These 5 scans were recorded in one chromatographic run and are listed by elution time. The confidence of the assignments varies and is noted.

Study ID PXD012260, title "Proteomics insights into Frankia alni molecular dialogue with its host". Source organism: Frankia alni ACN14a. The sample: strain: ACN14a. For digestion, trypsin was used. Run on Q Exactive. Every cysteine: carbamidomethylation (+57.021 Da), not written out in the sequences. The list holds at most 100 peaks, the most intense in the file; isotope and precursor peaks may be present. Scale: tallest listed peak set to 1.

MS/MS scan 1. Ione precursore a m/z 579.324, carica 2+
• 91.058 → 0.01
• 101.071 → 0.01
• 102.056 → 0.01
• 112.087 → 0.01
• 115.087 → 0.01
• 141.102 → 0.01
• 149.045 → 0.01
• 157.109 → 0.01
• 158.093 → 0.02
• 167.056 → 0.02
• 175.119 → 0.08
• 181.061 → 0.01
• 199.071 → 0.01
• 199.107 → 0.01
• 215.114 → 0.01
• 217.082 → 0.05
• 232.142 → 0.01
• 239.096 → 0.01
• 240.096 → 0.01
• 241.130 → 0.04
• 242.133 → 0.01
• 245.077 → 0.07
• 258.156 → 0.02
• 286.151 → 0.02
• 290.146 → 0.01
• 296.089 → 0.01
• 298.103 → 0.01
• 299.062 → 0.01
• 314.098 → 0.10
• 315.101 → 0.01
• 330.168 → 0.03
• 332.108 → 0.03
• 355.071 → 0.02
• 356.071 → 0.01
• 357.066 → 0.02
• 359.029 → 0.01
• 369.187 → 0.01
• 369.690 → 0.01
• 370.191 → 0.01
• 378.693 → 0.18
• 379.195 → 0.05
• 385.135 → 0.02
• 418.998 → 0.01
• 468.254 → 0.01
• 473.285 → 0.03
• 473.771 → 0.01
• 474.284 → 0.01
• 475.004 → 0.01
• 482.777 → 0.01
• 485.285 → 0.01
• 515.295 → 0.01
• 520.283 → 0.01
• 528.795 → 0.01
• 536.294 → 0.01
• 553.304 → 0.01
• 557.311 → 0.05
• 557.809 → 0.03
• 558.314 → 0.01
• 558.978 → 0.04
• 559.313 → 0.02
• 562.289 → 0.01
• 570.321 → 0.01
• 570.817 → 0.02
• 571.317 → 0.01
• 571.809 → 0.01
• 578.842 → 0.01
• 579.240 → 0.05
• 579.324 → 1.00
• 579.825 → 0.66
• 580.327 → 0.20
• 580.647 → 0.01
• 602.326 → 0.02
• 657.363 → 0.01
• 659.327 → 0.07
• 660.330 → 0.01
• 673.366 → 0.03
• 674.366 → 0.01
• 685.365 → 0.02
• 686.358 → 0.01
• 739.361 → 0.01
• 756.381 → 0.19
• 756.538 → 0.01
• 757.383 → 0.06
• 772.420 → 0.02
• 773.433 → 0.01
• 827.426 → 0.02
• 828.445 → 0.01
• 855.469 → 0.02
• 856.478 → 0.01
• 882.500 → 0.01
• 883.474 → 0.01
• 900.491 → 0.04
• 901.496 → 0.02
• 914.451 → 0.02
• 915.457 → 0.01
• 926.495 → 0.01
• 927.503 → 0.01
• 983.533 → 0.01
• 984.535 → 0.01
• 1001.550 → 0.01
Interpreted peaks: 175.12 y1 +R; 232.14 y2 +G; 473.29 y5 +GLA; 657.36 y7 +PS; 1001.55 y11; 685.37 b7; 855.47 b9 +GL; 926.50 b10 +A; 983.53 b11 +G; 157.11 y1-18; 158.09 y1-17; 215.11 y2-17; 286.15 y3-17; 570.32 precursor-18^2+; 570.82 precursor-17^2+; 579.32 precursor^2+; 112.09 R-17 immonium; 474.28 y5 M+1; 571.32 precursor-17^2+ M+1; 579.83 precursor^2+ M+1; 580.33 precursor^2+ M+2; 856.48 b9 M+1; 927.50 b10 M+1; 984.54 b11 M+1
Leading candidate: RATTAPSGLAGR
Assignment confidence: 75%
Alternatives: RTATAPSGLAGR, probability 25%
The peaks leave doubt about the order of one residue pair.

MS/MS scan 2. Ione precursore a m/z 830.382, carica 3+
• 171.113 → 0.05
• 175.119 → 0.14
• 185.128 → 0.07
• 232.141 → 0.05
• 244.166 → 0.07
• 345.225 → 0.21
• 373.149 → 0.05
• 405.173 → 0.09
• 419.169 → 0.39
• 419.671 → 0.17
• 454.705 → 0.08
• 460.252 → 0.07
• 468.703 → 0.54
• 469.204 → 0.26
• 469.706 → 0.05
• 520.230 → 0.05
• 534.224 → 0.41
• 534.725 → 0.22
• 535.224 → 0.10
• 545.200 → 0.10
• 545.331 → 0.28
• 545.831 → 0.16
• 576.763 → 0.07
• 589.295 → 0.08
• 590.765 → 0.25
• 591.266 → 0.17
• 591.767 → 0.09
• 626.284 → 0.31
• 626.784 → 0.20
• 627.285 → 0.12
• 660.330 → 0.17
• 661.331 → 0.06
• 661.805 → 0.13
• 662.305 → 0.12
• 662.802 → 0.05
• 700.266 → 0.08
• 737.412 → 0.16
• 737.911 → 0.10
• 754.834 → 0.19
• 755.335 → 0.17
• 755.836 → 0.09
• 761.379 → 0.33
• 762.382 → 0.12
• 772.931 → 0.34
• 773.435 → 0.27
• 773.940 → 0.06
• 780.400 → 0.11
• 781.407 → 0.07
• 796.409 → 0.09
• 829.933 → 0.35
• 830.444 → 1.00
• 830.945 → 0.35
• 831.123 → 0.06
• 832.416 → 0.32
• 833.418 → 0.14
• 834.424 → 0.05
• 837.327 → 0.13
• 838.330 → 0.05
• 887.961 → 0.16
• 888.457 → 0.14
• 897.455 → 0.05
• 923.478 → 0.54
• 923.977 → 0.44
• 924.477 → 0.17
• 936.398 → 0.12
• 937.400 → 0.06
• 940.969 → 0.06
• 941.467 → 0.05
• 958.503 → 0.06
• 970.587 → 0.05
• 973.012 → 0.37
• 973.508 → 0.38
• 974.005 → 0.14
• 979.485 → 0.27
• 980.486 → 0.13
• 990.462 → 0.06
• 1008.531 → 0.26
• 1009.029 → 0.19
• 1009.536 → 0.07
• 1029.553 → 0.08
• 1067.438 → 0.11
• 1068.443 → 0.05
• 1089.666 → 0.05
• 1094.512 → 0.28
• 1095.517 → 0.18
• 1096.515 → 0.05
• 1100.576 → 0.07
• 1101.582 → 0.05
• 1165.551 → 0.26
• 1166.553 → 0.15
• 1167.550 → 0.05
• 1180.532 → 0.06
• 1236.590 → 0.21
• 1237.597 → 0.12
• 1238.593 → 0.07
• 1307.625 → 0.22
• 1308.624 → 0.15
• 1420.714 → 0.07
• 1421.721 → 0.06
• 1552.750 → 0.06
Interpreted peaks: 175.12 y1 +R; 232.14 y2 +G; 345.23 y3 +L; 460.25 y4 +D; 589.30 y5 +E; 660.33 y6 +A; 761.38 y7 +T; 832.42 y8 +A; 979.49 y9 +F; 1094.51 y10 +D; 1165.55 y11 +A; 1236.59 y12 +A; 1307.63 y13 +A; 1420.71 y14 +I; 700.27 b6; 837.33 b7 +H; 419.17 b7^2+; 936.40 b8 +V; 468.70 b8^2+; 1067.44 b9 +M; 534.22 b9^2+; 1180.53 b10 +I; 590.77 b10^2+; 626.28 b11^2+ +A; 661.81 b12^2+ +A; 754.83 b14^2+ +AD; 171.11 int LG; 185.13 int IA; 419.67 b7^2+ M+1; 469.20 b8^2+ M+1; 469.71 b8^2+ M+2; 534.73 b9^2+ M+1; 535.22 b9^2+ M+2; 591.27 b10^2+ M+1; 591.77 b10^2+ M+2; 626.78 b11^2+ M+1; 627.29 b11^2+ M+2; 661.33 y6 M+1; 662.31 b12^2+ M+1; 662.80 b12^2+ M+2; 755.34 b14^2+ M+1; 755.84 b14^2+ M+2; 762.38 y7 M+1; 833.42 y8 M+1; 834.42 y8 M+2; 838.33 b7 M+1; 937.40 b8 M+1; 980.49 y9 M+1; 1068.44 b9 M+1; 1095.52 y10 M+1; 1096.52 y10 M+2; 1166.55 y11 M+1; 1167.55 y11 M+2; 1237.60 y12 M+1; 1238.59 y12 M+2; 1308.62 y13 M+1; 1421.72 y14 M+1
Leading candidate: SDHCTVHVMIAAADFATAEDLGR selected as M+2
Assignment confidence: 99%
Alternatives: none in contention
Bond coverage: 17 of 22
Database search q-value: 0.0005
Organism: Frankia alni

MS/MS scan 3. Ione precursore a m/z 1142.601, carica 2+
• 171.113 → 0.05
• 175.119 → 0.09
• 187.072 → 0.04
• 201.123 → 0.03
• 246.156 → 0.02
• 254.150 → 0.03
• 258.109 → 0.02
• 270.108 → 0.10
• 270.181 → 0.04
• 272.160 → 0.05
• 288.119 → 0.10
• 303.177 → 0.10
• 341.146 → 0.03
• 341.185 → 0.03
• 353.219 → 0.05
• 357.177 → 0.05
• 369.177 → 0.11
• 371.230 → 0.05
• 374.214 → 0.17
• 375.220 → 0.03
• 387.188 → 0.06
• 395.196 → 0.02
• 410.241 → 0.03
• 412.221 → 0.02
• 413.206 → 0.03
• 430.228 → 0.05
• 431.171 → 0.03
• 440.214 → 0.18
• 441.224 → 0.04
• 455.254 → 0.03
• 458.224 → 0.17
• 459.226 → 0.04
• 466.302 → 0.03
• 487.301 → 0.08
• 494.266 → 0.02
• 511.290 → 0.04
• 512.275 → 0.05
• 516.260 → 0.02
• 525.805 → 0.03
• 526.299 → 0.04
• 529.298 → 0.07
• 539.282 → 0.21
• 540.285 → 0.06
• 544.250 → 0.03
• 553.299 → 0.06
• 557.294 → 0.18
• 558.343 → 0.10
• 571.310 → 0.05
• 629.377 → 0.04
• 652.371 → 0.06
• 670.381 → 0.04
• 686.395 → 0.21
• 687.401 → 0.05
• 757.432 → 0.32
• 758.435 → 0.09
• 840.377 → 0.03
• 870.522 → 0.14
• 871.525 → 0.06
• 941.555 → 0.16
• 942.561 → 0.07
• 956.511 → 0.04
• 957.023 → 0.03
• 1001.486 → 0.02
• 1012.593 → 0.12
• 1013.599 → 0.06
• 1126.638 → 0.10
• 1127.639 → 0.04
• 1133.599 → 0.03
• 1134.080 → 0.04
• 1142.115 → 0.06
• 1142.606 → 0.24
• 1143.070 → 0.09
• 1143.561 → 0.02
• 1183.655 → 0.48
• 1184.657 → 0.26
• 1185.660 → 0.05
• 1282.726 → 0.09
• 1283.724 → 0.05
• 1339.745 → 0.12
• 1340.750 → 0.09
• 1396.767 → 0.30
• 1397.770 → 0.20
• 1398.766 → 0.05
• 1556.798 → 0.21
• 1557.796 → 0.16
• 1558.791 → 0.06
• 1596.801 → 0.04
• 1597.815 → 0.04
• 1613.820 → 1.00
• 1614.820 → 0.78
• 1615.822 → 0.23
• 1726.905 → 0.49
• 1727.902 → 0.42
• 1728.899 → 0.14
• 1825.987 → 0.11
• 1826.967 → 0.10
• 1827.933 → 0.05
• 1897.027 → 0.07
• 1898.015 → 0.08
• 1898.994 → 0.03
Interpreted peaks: 175.12 y1 +R; 246.16 y2 +A; 303.18 y3 +G; 374.21 y4 +A; 487.30 y5 +I; 629.38 y7 +AA; 686.40 y8 +G; 757.43 y9 +A; 870.52 y10 +I; 941.56 y11 +A; 1012.59 y12 +A; 1126.64 y13 +N; 1183.66 y14 +G; 1282.73 y15 +V; 1339.75 y16 +G; 1396.77 y17 +G; 1556.80 y18 +C; 1613.82 y19 +G; 1726.91 y20 +I; 1825.99 y21 +V; 187.07 b2 +GE; 288.12 b3 +T; 387.19 b4 +V; 458.22 b5 +A; 557.29 b6 +V; 670.38 b7 +I; 1596.80 y19-17; 270.11 b3-18; 369.18 b4-18; 440.21 b5-18; 539.28 b6-18; 652.37 b7-18; 430.23 a5; 529.30 a6; 171.11 int VA; 201.12 int TV; 254.15 int TVA-18; 270.18 int VAV; 272.16 int TVA; 371.23 int TVAV; 375.22 y4 M+1; 459.23 b5 M+1; 540.29 b6-18 M+1; 687.40 y8 M+1; 758.44 y9 M+1; 871.53 y10 M+1; 942.56 y11 M+1; 1013.60 y12 M+1; 1127.64 y13 M+1; 1184.66 y14 M+1; 1185.66 y14 M+2; 1283.72 y15 M+1; 1340.75 y16 M+1; 1397.77 y17 M+1; 1398.77 y17 M+2; 1557.80 y18 M+1; 1558.79 y18 M+2; 1597.82 y19-17 M+1; 1614.82 y19 M+1; 1615.82 y19 M+2; 1727.90 y20 M+1; 1728.90 y20 M+2
Leading candidate: GETVAVIGCGGVGNAAIAGAAIAGAR selected as M+1
Assignment confidence: 99%
Alternatives: none in contention
Bond coverage: 23 of 25
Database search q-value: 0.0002
Organism: Frankia alni

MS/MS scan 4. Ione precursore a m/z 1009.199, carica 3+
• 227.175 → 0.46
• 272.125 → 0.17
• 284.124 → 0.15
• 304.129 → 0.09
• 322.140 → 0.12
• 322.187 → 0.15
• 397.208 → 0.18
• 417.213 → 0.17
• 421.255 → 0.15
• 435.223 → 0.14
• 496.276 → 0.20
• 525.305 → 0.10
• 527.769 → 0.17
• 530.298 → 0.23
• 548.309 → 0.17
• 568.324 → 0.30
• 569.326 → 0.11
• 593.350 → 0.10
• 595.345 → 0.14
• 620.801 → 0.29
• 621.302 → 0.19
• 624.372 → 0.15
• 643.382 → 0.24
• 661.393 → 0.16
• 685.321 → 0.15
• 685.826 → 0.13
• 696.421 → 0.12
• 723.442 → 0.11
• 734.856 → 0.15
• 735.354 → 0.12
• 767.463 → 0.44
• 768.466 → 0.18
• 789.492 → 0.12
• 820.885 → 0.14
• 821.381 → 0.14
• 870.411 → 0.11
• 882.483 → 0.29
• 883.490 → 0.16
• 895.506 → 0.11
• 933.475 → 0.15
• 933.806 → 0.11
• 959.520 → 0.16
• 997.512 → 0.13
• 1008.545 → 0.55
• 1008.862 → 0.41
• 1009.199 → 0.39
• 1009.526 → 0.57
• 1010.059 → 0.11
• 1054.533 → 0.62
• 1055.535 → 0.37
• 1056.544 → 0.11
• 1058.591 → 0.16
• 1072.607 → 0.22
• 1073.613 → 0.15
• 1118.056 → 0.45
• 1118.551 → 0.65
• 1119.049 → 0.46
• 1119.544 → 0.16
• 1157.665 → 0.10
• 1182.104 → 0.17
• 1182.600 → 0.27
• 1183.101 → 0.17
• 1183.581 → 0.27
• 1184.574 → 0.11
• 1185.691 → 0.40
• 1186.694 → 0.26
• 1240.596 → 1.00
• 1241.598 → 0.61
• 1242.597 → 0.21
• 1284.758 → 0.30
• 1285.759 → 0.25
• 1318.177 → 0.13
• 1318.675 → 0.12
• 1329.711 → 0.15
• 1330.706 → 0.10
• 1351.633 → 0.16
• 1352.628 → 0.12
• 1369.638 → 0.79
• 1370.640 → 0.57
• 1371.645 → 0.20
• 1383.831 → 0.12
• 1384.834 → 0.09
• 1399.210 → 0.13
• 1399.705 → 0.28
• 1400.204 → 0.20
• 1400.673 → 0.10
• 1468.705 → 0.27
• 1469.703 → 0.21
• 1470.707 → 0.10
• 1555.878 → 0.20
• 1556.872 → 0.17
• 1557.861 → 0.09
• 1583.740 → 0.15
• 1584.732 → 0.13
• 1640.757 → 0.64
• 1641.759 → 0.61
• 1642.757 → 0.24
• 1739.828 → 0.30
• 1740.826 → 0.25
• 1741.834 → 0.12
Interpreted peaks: 322.19 y2 +FR; 421.26 y3 +V; 568.32 y4 +F; 696.42 y5 +K; 767.46 y6 +A; 882.48 y7 +D; 997.51 y8 +D; 1054.53 y9 +G; 527.77 y9^2+; 1183.58 y10 +E; 1240.60 y11 +G; 620.80 y11^2+; 1369.64 y12 +E; 685.32 y12^2+; 1468.71 y13 +V; 734.86 y13^2+; 1583.74 y14 +D; 1640.76 y15 +G; 820.89 y15^2+; 1739.83 y16 +V; 870.41 y16^2+; 1118.06 y21^2+; 1182.10 y22^2+ +K; 1399.21 y26^2+; 227.18 b2 +IL; 548.31 b5 +YGT; 661.39 b6 +L; 789.49 b7 +K; 1072.61 b10 +PGE; 1185.69 b11 +I; 593.35 b11^2+; 1284.76 b12 +V; 1383.83 b13 +V; 1555.88 b15 +GD; 1351.63 y12-18; 530.30 b5-18; 643.38 b6-18; 272.13 int VGD; 284.12 int PGE; 304.13 int YGT-18; 322.14 int YGT; 397.21 int PGEI; 435.22 int LYGT; 496.28 int PGEIV; 595.35 int PGEIVV; 569.33 y4 M+1; 621.30 y11^2+ M+1; 685.83 y12^2+ M+1; 735.35 y13^2+ M+1; 768.47 y6 M+1; 821.38 y15^2+ M+1; 883.49 y7 M+1; 1055.54 y9 M+1; 1056.54 y9 M+2; 1073.61 b10 M+1; 1118.55 y21^2+ M+1; 1119.05 y21^2+ M+2; 1119.54 y21^2+ M+3; 1182.60 y22^2+ M+1; 1183.10 y22^2+ M+2; 1184.57 y10 M+1; 1186.69 b11 M+1; 1241.60 y11 M+1; 1242.60 y11 M+2; 1285.76 b12 M+1; 1352.63 y12-18 M+1; 1370.64 y12 M+1; 1371.65 y12 M+2; 1384.83 b13 M+1; 1399.71 y26^2+ M+1; 1400.20 y26^2+ M+2; 1469.70 y13 M+1; 1470.71 y13 M+2; 1556.87 b15 M+1; 1584.73 y14 M+1; 1641.76 y15 M+1; 1642.76 y15 M+2; 1740.83 y16 M+1; 1741.83 y16 M+2
Leading candidate: ILYGTLKPGEIVVGDVEGEGDDAKFVFR selected as M+2
Assignment confidence: 99%
Alternatives: none in contention
Bond coverage: 21 of 27
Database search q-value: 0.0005
Organism: Frankia alni

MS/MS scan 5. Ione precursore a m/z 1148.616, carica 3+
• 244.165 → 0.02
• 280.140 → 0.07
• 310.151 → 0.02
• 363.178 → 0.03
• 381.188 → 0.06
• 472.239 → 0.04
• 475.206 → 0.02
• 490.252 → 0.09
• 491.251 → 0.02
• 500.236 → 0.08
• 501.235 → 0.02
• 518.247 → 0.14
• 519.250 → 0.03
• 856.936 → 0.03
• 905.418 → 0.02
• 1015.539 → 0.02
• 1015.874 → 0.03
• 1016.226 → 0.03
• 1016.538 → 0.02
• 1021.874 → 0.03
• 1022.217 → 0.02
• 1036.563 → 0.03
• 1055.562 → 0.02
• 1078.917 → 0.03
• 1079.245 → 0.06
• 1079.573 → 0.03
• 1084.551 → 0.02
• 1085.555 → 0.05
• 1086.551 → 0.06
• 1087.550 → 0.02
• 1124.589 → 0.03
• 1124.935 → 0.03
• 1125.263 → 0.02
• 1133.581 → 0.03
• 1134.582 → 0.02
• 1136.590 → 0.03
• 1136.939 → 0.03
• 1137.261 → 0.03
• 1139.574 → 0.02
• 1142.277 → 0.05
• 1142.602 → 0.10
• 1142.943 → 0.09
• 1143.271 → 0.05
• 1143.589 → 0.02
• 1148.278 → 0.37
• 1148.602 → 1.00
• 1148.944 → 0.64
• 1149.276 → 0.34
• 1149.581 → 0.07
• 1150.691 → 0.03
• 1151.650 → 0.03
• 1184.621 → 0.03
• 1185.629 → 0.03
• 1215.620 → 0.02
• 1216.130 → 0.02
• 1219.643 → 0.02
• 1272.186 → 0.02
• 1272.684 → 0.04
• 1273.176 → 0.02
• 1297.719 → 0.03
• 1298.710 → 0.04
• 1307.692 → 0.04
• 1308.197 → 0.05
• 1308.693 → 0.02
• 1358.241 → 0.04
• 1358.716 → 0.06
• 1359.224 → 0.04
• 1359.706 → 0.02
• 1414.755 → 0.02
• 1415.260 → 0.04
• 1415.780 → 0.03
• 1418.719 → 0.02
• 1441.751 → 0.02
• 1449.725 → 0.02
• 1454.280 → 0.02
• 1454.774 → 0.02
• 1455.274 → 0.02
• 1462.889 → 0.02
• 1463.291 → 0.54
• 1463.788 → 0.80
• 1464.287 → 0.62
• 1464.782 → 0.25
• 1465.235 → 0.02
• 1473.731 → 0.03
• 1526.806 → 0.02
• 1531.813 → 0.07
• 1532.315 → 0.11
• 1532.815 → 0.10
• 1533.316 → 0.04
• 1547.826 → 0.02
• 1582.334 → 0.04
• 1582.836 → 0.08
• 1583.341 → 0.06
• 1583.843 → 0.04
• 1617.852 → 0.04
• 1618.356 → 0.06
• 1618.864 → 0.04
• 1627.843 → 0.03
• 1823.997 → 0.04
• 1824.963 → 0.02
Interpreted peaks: 1150.69 y10; 1036.56 y17^2+; 1215.62 y20^2+ +QTE; 1272.19 y21^2+ +L; 1307.69 y22^2+ +A; 1358.24 y23^2+ +T; 1414.76 y24^2+ +I; 1463.29 y25^2+ +P; 1531.81 y26^2+ +H; 1582.33 y27^2+ +T; 1617.85 y28^2+ +A; 1078.92 y28^3+; 280.14 b3 +AHA; 381.19 b4 +T; 518.25 b5 +H; 1298.71 y22-18^2+; 1454.28 y25-18^2+; 363.18 b4-18; 500.24 b5-18; 1124.59 b11-17; 490.25 a5; 1142.28 precursor-18^3+; 1148.28 precursor^3+; 310.15 int HAT; 472.24 int LQTE; 491.25 a5 M+1; 501.24 b5-18 M+1; 519.25 b5 M+1; 1079.25 y28^3+ M+1; 1079.57 y28^3+ M+2; 1142.60 precursor-18^3+ M+1; 1142.94 precursor-18^3+ M+2; 1143.27 precursor-18^3+ M+3; 1148.60 precursor^3+ M+1; 1148.94 precursor^3+ M+2; 1149.28 precursor^3+ M+3; 1216.13 y20^2+ M+1; 1272.68 y21^2+ M+1; 1273.18 y21^2+ M+2; 1308.20 y22^2+ M+1; 1308.69 y22^2+ M+2; 1415.26 y24^2+ M+1; 1454.77 y25-18^2+ M+1; 1455.27 y25-18^2+ M+2; 1463.79 y25^2+ M+1; 1464.29 y25^2+ M+2; 1464.78 y25^2+ M+3; 1532.32 y26^2+ M+1; 1532.82 y26^2+ M+2; 1533.32 y26^2+ M+3; 1582.84 y27^2+ M+1; 1583.34 y27^2+ M+2; 1583.84 y27^2+ M+3; 1618.36 y28^2+ M+1; 1618.86 y28^2+ M+2
Leading candidate: AHATHPITALQTEYSLWSREPEAEILPLLR selected as M+1
Assignment confidence: 99%
Alternatives: none in contention
Bond coverage: 11 of 29
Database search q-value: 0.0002
Organism: Frankia alni